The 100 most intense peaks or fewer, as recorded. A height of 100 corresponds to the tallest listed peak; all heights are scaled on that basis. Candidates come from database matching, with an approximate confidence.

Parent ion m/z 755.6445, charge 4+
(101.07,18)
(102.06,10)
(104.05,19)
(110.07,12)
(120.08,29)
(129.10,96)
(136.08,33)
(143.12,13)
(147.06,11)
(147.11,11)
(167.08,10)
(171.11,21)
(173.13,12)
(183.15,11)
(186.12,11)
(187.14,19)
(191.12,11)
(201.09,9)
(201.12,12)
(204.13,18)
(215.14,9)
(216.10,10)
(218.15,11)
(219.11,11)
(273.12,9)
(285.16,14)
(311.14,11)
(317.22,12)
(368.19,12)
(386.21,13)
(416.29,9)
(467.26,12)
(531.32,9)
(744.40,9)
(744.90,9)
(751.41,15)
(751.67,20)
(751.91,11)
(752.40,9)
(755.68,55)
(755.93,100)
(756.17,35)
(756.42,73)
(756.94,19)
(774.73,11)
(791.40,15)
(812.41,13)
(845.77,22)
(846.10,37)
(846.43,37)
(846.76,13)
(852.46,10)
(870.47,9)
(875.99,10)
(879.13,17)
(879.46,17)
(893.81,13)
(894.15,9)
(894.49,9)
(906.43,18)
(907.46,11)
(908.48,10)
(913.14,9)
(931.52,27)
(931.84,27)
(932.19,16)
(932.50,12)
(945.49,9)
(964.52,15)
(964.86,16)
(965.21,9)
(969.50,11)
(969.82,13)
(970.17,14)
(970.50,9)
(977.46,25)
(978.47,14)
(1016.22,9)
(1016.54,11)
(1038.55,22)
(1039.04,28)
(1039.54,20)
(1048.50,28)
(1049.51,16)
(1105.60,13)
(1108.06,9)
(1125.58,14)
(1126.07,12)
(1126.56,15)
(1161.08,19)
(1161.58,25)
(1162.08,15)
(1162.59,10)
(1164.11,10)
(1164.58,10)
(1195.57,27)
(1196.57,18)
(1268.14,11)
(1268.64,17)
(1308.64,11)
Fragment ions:
- 102.06: imm(E)
- 104.05: imm(M)
- 120.08: imm(F)
- 129.10: y1-H2O
- 143.12: a2
- 147.11: y1
- 171.11: b2
- 186.12: y2-H2O
- 204.13: y2
- 273.12: GNT internal
- 285.16: b3
- 317.22: y3
- 368.19: b4-H2O
- 386.21: b4
- 416.29: y4
- 467.26: b5-H2O
- 531.32: y5
- 791.40: y7
- 845.77: y23 3+
- 846.10: y23 3+ iso1
- 846.43: y23 3+ iso2
- 846.76: y23 3+ iso3
- 906.43: y8
- 932.50: y17 2+
- 969.50: y27 3+
- 977.46: y9
- 978.47: y9 iso1
- 1038.55: y19 2+
- 1039.04: y19 2+ iso1
- 1039.54: y19 2+ iso2
- 1048.50: y10
- 1049.51: y10 iso1
- 1125.58: y20 2+
- 1126.07: y20 2+ iso1
- 1161.08: y21 2+
- 1161.58: y21 2+ iso1
- 1162.08: y21 2+ iso2
- 1162.59: y21 2+ iso3
- 1195.57: y11
- 1196.57: y11 iso1
- 1268.14: y23 2+
- 1268.64: y23 2+ iso1
- 1308.64: y12
Likeliest peptide: LGNTVTIAC(pam)PDKELGKLFAADMEDVLGK
How sure: 0.90
Modifications: propionamide on C9; Elemental formula: C132H219N33O43S2; Calculated monoisotopic mass: 3018.5406 Da; Cleavages seen: 20 of 27; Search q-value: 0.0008; Residues the ladder does not order: T6-I7, P10-D11, K12-K16, M22-E23

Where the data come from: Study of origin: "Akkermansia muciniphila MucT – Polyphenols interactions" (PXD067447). Organism: Akkermansia muciniphila ATCC BAA-835. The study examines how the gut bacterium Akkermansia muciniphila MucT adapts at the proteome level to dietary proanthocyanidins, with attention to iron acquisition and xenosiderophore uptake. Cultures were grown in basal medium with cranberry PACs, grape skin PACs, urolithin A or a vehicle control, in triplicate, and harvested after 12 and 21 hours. Sample conditions: strain: MucT (ATCC BAA-835); material: cells; medium: basal medium; treatment: vehicle control; time: 21 h. The digest was prepared with trypsin. Instrument and fragmentation method: Orbitrap Exploris 480, HCD.